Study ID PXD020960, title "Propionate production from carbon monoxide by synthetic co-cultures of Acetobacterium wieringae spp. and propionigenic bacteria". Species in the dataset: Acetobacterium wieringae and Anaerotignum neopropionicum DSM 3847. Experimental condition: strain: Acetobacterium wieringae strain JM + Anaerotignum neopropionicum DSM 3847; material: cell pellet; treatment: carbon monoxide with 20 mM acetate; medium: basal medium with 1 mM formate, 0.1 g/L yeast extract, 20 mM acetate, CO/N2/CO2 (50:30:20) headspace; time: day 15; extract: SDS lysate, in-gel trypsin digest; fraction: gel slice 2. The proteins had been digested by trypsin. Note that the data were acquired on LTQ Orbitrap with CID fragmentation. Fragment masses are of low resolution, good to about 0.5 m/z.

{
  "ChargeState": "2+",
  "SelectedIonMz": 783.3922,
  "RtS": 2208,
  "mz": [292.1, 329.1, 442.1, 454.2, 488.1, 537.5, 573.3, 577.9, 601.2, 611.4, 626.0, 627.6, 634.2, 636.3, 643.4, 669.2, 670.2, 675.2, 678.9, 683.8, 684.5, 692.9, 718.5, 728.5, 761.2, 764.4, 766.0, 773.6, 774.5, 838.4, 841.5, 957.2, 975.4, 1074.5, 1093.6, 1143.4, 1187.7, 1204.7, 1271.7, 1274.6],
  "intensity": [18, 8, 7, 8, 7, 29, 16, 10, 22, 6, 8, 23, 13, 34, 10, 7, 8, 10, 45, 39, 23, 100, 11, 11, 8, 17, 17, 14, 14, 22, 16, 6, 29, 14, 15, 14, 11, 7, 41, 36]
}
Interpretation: YQSIVHPNGFQIY [confident, 99%]
Elemental formula: C74H104N18O20 | Theoretical neutral mass: 1564.7674 Da | Precursor error: +1.5 ppm | Backbone bonds with an ion: 7 of 12 | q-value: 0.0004 | Observed mass: 1564.770 Da | Specificity: one end was not made by the enzyme | Residues whose order the peaks leave open: Y1-Q2, P7-F10, I12-Y13
Ion assignments: 838.4 -> y7; 975.4 -> y8 +H; 488.1 -> y8++; 1074.5 -> y9 +V; 1187.7 -> y10 +I; 1274.6 -> y11 +S; 292.1 -> b2 +YQ; 728.5 -> b6; 1143.4 -> b10; 1271.7 -> b11 +Q; 636.3 -> b11++; 573.3 -> b5-H2O; 692.9 -> b12++ or y12-H2O++; 774.5 -> p-H2O++